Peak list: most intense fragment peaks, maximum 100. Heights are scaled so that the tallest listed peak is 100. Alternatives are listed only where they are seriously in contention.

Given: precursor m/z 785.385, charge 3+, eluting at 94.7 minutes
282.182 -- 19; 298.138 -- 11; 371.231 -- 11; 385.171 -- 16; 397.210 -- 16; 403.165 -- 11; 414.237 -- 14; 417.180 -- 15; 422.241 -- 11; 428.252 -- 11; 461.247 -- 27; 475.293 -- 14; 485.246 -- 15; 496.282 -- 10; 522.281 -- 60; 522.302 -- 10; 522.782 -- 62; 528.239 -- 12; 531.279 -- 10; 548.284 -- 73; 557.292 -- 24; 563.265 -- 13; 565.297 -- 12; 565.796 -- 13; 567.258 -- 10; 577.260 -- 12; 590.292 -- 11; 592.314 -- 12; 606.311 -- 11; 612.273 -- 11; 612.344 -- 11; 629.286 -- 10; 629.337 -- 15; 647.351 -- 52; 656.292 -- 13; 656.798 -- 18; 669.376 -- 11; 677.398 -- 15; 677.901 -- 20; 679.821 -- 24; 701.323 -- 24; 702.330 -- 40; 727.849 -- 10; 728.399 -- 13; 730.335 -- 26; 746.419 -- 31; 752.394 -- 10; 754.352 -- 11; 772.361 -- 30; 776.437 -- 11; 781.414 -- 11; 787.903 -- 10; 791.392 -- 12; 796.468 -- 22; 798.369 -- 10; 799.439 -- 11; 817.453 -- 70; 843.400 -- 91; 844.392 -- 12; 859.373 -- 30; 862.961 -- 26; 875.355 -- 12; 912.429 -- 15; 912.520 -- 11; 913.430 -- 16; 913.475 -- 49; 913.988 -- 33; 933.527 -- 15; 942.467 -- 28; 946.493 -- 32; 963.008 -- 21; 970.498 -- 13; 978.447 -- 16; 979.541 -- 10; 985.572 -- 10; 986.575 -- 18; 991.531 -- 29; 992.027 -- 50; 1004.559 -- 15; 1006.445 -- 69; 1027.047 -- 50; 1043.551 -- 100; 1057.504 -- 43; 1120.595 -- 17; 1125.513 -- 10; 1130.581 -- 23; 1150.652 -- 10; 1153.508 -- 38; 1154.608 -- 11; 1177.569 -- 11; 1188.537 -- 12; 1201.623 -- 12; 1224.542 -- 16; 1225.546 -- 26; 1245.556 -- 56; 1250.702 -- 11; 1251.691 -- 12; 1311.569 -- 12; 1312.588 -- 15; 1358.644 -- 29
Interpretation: SAFLHC(pam)EFFASPEAVVSWQK (99%)
Mods: propionamide on C6
Formula: C110H156N26O30S
Calculated mass: 2353.1201 Da
Share of listed intensity explained: 42%
Bonds covered: 12 of 19
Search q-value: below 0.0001
Observed mass: 2353.133 Da
Residues whose order the peaks leave open: S1-C6, W18-K20
Annotated peaks: y3 (461.247); y4 (548.284); y5 (647.351); y6 (746.419); y7 (817.453); y8 (946.493); y9 (1043.551); y9^2 (522.281); y10 (1130.581); y10^2 (565.796); y11 (1201.623); b6 (730.335); b7 (859.373); b8 (1006.445); b9 (1153.508); b9^2 (577.260); b10 (1224.542); b11 (1311.569); b11^2 (656.292); y5-H2O (629.337); y6-H2O (728.399); y7-H2O (799.439); y10-NH3^2 (557.292); y11-H2O^2 (592.314); a8 (978.447); a9 (1125.513); precursor^2 (1177.569); internal-PEA (298.138); internal-ASPE (385.171); internal-PEAV (397.210); y9^2 13C (522.782); b11^2 13C (656.798)

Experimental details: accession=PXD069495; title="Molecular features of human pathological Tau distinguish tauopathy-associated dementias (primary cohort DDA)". The sample is from Homo sapiens. The enzyme used for digestion was trypsin. The instrument in this experiment was timsTOF Pro.